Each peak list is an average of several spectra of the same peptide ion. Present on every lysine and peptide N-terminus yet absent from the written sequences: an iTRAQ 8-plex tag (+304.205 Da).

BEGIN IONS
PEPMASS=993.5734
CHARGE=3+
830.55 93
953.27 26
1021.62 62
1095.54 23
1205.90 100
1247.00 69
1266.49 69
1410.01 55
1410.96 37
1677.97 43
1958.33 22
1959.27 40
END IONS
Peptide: AIDILTAMAVPVELTDRDSLVK
Match confidence: 0.60
Lower-ranked matches: another sequence or form - 0.40
Fragment annotation:
y6: 1021.62
b5: 830.55
b16: 1958.33

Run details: Origin (species): Arabidopsis thaliana. The data were collected using CID fragmentation. Fragment masses are of low resolution, good to about 0.5 m/z.